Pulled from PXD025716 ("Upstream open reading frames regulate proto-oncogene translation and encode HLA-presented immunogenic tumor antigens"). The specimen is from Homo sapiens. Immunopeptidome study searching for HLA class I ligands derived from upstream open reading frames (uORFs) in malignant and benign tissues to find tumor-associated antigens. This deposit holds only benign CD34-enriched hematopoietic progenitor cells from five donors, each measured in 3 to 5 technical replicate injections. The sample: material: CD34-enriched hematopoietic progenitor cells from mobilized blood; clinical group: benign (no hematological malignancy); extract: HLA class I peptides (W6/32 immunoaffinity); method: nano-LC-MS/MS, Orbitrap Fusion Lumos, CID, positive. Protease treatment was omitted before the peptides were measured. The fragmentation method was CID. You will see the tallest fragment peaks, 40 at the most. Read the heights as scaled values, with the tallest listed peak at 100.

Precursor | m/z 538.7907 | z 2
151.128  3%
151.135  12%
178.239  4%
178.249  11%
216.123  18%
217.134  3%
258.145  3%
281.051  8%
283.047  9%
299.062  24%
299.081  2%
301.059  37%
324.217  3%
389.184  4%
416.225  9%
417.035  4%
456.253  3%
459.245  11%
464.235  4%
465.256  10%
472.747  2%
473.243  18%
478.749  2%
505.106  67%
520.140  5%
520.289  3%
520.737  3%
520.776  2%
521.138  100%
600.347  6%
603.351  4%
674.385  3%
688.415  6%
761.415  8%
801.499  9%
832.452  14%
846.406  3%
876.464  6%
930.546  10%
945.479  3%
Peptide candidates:
* FPASADRTVI (prob. 99%)
Modified residues: none
Formula: C48H77N13O15
Calculated monoisotopic mass: 1075.5662 Da
Error: +0.6 ppm
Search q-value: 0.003
Source protein: Protein disulfide-isomerase (P4HB, P07237)
Location: 446-455
Assignments:
m/z 603.351: y5
m/z 674.385: y6
m/z 761.415: y7
m/z 832.452: y8
m/z 465.256: y9++
m/z 846.406: b8
m/z 945.479: b9
m/z 473.243: b9++
m/z 456.253: y9-H2O++
m/z 464.235: b9-H2O++
m/z 217.134: a2